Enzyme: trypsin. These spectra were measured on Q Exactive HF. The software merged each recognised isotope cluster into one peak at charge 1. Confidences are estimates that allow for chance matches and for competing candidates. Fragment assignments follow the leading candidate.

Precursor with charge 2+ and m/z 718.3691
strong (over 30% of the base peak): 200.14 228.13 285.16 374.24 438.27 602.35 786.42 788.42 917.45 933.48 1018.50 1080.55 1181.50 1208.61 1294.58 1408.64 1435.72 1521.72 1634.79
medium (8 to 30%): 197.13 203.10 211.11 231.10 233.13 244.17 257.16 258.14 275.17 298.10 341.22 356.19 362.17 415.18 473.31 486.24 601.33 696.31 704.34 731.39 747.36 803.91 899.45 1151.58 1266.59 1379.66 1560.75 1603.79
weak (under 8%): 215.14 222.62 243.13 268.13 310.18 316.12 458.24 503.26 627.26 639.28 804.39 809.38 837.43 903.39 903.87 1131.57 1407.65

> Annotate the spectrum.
[(200.14, "a2"), (211.11, "b2-NH3"), (228.13, "b2"), (244.17, "y2"), (257.16, "a3"), (268.13, "b3-NH3"), (285.16, "b3"), (341.22, "y3"), (356.19, "b4"), (438.27, "y4"), (486.24, "b5-NH3"), (503.26, "b5"), (601.33, "y5"), (786.42, "y7"), (933.48, "y8"), (1080.55, "y9"), (1151.58, "y10"), (1208.61, "y11")]

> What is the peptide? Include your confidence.
NLGAFFGQYPPPK
Confidence in the match: confident, 99%
Other possibilities: -

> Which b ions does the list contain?
b2, b3, b4 and b5.

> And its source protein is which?
Dienelactone hydrolase domain-containing protein (BJF96_g7893, A0AA44WGP3), residues 107 to 119; number of other genes with the same peptide: 1.

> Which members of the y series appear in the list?
y2, y3, y4, y5, y7, y8, y9, y10 and y11.

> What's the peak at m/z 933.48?
The signal at m/z 933.48 is annotated y8: the last 8 residues (FGQYPPPK), charge 1+.